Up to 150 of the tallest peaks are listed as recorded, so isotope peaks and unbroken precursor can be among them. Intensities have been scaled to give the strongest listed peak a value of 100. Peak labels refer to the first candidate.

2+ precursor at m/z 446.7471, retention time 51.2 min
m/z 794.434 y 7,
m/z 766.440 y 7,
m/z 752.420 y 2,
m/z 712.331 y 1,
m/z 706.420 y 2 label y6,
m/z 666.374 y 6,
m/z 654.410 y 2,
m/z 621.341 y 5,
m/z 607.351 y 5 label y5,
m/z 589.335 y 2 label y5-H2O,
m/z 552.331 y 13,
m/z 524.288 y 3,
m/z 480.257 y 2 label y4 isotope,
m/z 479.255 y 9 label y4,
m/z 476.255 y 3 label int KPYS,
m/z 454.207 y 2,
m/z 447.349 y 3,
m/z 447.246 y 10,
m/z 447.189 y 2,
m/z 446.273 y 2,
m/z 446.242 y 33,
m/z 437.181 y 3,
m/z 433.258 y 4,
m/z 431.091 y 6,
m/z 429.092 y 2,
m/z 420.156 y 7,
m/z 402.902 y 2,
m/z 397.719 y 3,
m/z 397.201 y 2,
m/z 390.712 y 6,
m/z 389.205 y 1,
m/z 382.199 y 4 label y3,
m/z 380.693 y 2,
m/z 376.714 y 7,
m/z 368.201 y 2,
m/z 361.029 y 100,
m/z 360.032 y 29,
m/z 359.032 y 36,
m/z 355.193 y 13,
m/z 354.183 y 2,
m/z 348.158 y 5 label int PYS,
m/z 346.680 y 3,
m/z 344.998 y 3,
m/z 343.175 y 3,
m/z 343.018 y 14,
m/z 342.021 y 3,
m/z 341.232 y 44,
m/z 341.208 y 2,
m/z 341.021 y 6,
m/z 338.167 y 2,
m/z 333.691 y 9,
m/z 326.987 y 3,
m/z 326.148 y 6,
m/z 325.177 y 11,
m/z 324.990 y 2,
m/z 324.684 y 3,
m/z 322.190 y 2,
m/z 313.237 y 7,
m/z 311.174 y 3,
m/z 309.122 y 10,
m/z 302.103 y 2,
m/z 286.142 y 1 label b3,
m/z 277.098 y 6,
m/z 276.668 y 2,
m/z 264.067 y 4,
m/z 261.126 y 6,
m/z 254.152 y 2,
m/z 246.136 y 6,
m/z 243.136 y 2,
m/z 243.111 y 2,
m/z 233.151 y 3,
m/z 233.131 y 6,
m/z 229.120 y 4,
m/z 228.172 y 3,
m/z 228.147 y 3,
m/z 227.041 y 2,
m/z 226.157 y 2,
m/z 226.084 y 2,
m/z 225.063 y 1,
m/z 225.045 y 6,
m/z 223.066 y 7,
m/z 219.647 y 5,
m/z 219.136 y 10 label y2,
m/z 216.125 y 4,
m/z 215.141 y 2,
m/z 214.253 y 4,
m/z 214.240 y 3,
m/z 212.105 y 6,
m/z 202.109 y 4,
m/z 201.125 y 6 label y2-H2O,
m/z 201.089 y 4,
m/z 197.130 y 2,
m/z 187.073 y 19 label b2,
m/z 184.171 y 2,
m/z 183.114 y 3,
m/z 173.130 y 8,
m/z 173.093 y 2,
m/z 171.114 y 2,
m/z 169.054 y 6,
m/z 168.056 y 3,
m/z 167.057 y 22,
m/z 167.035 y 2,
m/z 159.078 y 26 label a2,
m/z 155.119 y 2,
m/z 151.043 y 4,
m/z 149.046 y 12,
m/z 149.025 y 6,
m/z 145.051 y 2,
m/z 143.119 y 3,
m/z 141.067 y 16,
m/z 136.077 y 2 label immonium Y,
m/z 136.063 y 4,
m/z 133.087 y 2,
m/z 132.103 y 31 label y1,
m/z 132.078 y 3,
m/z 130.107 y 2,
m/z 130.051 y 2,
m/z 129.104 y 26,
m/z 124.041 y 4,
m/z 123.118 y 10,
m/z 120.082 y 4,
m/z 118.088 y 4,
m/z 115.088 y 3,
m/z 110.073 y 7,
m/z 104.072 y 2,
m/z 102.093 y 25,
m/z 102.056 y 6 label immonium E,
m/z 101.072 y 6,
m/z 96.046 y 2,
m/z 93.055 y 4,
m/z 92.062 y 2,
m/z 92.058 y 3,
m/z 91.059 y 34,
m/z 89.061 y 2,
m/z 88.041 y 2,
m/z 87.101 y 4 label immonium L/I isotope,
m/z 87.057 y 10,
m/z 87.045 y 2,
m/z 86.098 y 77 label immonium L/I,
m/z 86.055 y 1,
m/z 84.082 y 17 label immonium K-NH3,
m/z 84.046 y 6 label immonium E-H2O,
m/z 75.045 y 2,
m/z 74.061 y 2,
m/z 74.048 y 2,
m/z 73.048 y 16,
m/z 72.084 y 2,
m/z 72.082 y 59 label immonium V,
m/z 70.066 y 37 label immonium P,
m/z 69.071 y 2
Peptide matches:
1. GEVKPYSI (0.99)
Modified residues: none; Chemical formula: C41H65N9O13; Theoretical neutral mass: 891.4702 Da; Precursor mass error: +10.6 ppm; Intensity explained: 28%; Bonds covered: 6 of 7; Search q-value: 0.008; Source protein: COMM domain-containing protein 8 (COMMD8, Q9NX08); Protein's organism: Homo sapiens

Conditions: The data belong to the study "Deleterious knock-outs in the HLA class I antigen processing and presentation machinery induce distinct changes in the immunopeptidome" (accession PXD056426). Biological source: Homo sapiens. Sample conditions: strain: HAP1; material: cultured cells; extract: HLA class I immunopeptides (W6/32 immunoprecipitation). No enzymatic digestion preceded the measurement of these peptides. Instrument: Q Exactive HF; fragmentation: HCD.